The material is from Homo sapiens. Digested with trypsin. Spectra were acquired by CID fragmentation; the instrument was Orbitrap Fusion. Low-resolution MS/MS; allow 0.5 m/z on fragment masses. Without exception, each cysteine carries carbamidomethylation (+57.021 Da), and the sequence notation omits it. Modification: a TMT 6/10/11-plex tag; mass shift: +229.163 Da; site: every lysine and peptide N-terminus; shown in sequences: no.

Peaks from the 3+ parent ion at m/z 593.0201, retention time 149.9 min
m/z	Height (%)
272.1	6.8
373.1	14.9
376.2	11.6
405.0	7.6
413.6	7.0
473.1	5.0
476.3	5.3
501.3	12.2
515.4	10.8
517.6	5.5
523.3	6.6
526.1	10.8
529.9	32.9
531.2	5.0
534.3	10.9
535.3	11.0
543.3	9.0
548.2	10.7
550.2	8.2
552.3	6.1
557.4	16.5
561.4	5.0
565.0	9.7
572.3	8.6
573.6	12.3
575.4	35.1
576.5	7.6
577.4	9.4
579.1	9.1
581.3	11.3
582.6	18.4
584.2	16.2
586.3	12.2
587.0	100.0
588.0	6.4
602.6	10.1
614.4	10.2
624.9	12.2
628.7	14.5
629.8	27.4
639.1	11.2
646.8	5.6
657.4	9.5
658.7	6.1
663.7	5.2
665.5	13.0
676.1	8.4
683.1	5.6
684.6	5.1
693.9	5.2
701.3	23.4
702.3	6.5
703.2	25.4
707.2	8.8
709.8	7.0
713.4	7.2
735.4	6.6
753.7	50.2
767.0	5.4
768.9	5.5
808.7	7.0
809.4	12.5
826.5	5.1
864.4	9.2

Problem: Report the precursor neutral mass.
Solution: The neutral mass is 1776.038 Da, from (m/z − 1.00728) × 3.

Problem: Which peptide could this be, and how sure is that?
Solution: AIVVTLSYSLQTPR
Probability correct: 0.99

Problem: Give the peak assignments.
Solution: 272.1 = y2, 373.1 = y3, 501.3 = y4, 614.4 = y5, 701.3 = y6, 864.4 = y7, 476.3 = y8^2, 713.4 = b5, 826.5 = b6, 582.6 = b9^2, 639.1 = b10^2, 703.2 = b11^2, 753.7 = b12^2, 529.9 = b8-H2O^2, 587.0 = precursor-H2O^3, 702.3 = y6 iso1

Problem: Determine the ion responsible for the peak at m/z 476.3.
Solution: mz=476.3; ion=y8^2; description=the last 8 residues (SYSLQTPR), charge 2+

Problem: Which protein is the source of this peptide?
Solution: Integrin alpha-7 (ITGA7, Q13683), residues 632 to 645.

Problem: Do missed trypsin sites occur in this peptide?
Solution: No missed cleavages.